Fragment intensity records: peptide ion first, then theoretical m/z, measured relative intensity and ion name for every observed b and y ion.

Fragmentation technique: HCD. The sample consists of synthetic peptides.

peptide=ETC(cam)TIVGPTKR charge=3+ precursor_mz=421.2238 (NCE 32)
175.119  39 (y1); 231.098  18 (b2); 251.161  6 (y4^2+); 279.672  24 (y5^2+);
329.206  11 (y6^2+); 385.748  8 (y7^2+); 436.272  11 (y8^2+); 501.314  23 (y4);
516.287  36 (y9^2+); 558.336  100 (y5); 657.404  65 (y6); 770.488  20 (y7);
871.536  12 (y8)

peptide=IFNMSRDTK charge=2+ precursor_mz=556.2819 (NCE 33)
147.113  18 (y1); 248.160  47 (y2); 261.160  21 (b2); 363.187  2 (y3);
369.184  1 (y6^2+); 375.203  11 (b3); 426.206  11 (y7^2+); 499.740  36 (y8^2+);
506.243  1 (b4); 519.289  2 (y4); 606.321  21 (y5); 737.361  25 (y6);
749.376  2 (b6); 851.404  100 (y7); 864.403  42 (b7); 965.451  4 (b8);
998.472  40 (y8)

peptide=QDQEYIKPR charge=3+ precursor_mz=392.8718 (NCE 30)
175.119  38 (y1); 200.637  7 (y3^2+); 244.093  17 (b2); 257.179  9 (y4^2+);
272.172  100 (y2); 338.711  34 (y5^2+); 400.267  98 (y3); 403.232  16 (y6^2+);
513.351  48 (y4); 524.775  15 (y8^2+); 676.414  29 (y5); 805.457  11 (y6)

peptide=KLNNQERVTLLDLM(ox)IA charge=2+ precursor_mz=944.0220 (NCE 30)
203.139  8 (y2); 242.186  3 (b2); 350.174  17 (y3); 356.229  2 (b3);
463.258  7 (y4); 542.299  5 (b9^2+); 578.285  1 (y5); 598.331  1 (b5);
598.841  10 (b10^2+); 655.383  15 (b11^2+); 691.370  2 (y6); 712.896  100 (b12^2+);
727.373  3 (b6); 769.438  71 (b13^2+); 842.956  95 (b14^2+); 883.474  4 (b7);
899.498  28 (b15^2+); 982.543  5 (b8); 1083.591  7 (b9); 1196.675  8 (b10);
1309.759  12 (b11); 1424.786  12 (b12); 1537.870  3 (b13)

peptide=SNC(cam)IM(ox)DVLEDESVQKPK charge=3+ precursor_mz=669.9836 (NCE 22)
147.113  2 (y1); 202.082  40 (b2); 244.166  7 (y2); 343.713  1 (y6^2+);
362.113  22 (b3); 372.261  2 (y3); 408.235  3 (y7^2+); 465.748  3 (y8^2+);
475.197  6 (b4); 500.319  3 (y4); 530.269  4 (y9^2+); 586.812  7 (y10^2+);
599.388  2 (y5); 622.232  2 (b5); 636.346  6 (y11^2+); 686.420  5 (y6);
693.859  20 (y12^2+); 737.259  1 (b6); 767.377  78 (y13^2+); 815.462  3 (y7);
823.919  62 (y14^2+); 836.328  3 (b7); 903.934  100 (y15^2+); 930.489  4 (y8);
949.412  1 (b8); 960.956  1 (y16^2+); 1059.532  3 (y9); 1078.454  1 (b9);
1172.616  2 (y10); 1386.711  1 (y12)

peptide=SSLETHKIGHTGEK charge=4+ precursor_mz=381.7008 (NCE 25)
147.113  19 (y1); 175.071  29 (b2); 286.145  4 (y5^2+); 314.656  3 (y6^2+);
333.177  4 (y3); 364.193  3 (b10^3+); 369.868  18 (y10^3+); 371.198  4 (y7^2+);
412.883  16 (y11^3+); 434.225  13 (y4); 435.246  12 (y8^2+); 450.577  100 (y12^3+);
479.588  44 (y13^3+); 503.775  22 (y9^2+); 545.786  10 (b10^2+); 554.299  52 (y10^2+);
618.820  62 (y11^2+); 628.305  17 (y6); 741.389  11 (y7); 869.484  15 (y8)